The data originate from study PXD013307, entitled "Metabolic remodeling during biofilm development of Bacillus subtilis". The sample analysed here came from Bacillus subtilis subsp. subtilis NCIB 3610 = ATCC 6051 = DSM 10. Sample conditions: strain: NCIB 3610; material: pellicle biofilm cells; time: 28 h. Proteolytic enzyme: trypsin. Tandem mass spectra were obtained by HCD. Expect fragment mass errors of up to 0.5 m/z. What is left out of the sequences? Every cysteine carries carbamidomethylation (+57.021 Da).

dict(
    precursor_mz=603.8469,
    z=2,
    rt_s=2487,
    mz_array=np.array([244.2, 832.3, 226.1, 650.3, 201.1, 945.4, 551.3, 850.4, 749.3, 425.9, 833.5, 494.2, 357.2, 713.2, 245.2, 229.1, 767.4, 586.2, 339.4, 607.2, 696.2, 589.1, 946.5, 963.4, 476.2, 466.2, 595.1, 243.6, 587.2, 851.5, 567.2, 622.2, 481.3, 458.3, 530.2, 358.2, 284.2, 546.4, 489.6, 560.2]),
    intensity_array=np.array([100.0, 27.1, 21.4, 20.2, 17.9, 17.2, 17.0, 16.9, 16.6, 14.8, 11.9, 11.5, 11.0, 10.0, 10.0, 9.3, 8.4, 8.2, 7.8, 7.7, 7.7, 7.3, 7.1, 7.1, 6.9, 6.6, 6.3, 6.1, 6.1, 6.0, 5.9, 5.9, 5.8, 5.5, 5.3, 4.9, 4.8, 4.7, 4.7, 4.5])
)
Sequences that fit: {"DLQHGVVTIPK": 0.99}
Modified residues: none | Calculated monoisotopic mass: 1205.6768 Da | Protein's organism: Bacillus subtilis | Specificity: one end was not made by the enzyme | Order not fixed by the main ion series: Q3-H4, T8-I9, P10-K11
Marked peaks: 244.2 -> y(2), 458.3 -> y(4), 489.6 -> y(9)²⁺, 546.4 -> y(10)²⁺, 229.1 -> b(2), 494.2 -> b(4), 551.3 -> b(5), 650.3 -> b(6), 749.3 -> b(7), 963.4 -> b(9), 226.1 -> y(2)-H2O, 476.2 -> b(4)-H2O, 832.3 -> b(8)-H2O, 945.4 -> b(9)-H2O, 201.1 -> a(2), 466.2 -> a(4), 622.2 -> a(6), 357.2 -> y(3) or b(3), 425.9 -> y(8)²⁺ or b(8)²⁺, 850.4 -> b(8) or y(8)